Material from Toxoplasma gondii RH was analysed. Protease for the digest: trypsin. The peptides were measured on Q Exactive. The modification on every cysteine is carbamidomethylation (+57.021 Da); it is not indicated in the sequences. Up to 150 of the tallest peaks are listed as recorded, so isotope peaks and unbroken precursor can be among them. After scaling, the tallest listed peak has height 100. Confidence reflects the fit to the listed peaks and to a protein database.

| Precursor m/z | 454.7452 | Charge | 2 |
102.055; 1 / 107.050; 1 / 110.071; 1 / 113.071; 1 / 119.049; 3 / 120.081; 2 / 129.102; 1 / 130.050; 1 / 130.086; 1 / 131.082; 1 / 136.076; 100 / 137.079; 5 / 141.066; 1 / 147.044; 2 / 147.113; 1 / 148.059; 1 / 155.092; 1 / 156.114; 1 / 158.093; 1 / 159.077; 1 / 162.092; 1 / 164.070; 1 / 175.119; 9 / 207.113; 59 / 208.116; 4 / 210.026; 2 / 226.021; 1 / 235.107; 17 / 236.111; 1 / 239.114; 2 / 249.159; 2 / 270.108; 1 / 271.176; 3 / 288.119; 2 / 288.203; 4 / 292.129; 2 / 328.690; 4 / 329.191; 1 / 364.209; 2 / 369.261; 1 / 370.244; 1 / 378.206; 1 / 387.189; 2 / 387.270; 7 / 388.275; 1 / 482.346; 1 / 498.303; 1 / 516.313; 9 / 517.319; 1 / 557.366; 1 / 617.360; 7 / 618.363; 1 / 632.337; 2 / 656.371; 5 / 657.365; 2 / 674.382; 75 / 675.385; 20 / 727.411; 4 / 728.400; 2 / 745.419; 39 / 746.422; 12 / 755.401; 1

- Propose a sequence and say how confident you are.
  1) YAGTEVIR: high

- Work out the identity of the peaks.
  immonium E	102.06
internal GT-CO	131.08
immonium Y	136.08
immonium Y isotope	137.08
internal GT-H2O	141.07
y1-NH3	158.09
internal GT	159.08
y1	175.12
a2	207.11
a2 isotope	208.12
b2	235.11
b2 isotope	236.11
internal GTE-H2O	270.11
y2-NH3	271.18
internal GTE	288.12
y2	288.20
b3	292.13
y6-H2O(2+)	328.69
y6-H2O(2+) isotope	329.19
y7-H2O(2+)	364.21
y3-H2O	369.26
y3-NH3	370.24
internal GTEV	387.19
y3	387.27
y3 isotope	388.28
y4-H2O	498.30
y4	516.31
y4 isotope	517.32
y5	617.36
y5 isotope	618.36
y6-H2O	656.37
y6	674.38
y6 isotope	675.39
y7-H2O	727.41
y7	745.42
y7 isotope	746.42

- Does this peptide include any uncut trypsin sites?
  None were missed.